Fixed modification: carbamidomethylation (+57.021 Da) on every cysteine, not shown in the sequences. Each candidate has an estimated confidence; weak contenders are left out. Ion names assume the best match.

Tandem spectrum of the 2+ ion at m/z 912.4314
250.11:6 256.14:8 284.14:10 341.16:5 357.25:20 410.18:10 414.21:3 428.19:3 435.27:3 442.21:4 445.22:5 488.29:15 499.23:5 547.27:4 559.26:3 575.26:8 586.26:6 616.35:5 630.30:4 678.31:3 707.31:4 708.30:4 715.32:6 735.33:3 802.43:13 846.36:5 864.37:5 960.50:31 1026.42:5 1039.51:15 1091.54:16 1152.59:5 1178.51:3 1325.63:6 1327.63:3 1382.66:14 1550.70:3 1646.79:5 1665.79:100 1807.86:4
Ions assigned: 357.25 = y3 +PLK; 488.29 = y4 +M; 616.35 = y5 +Q; 802.43 = y6 +W; 960.50 = y8 +GT; 1091.54 = y9 +M; 1325.63 = y11 +SF; 1382.66 = y12 +G; 1665.79 = y14 +PW; 442.21 = b4; 499.23 = b5 +G; 586.26 = b6 +S; 864.37 = b8 +FM; 1550.70 = y13-H2O; 715.32 = b7-H2O; 846.36 = b8-H2O; 575.26 = int(PWGSF)
Matches: {"ASPWGSFMGTWQMPLK": "99%"}
Monoisotopic mass: 1822.8535 Da
Precursor mass error: -2.9 ppm
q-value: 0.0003
Neutral mass: 1822.848 Da
Order not fixed by the main ion series: A1-S2, P3-W4, G9-T10, P14-K16

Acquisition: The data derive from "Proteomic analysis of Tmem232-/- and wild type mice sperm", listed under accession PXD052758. Sample origin: Mus musculus. The digesting enzyme was trypsin. Tandem mass spectra were obtained on timsTOF Pro. Where isotope peaks gave a fragment's charge, it was converted to its singly charged m/z.